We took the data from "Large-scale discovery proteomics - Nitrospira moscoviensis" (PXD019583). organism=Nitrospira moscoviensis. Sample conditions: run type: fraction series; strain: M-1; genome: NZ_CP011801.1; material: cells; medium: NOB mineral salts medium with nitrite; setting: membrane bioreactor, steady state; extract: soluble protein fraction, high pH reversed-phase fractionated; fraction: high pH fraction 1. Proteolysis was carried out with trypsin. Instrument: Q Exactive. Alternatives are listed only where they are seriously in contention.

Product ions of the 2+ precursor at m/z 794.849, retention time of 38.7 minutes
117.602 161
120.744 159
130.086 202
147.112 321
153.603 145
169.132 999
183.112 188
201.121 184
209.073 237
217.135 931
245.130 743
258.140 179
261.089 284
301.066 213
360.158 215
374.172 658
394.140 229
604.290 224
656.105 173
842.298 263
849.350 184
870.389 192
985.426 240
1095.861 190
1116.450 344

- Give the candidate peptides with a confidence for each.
  LMEVMDEHDDVQK
Assignment confidence: 99%
Runners-up: n/a

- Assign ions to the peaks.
  147.11	y1
870.39	y7
1116.45	y9
245.13	b2
374.17	b3
130.09	y1-NH3
258.14	y2-NH3
217.14	a2
261.09	int ME
360.16	int MEV

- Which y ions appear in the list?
  y1, y7 and y9.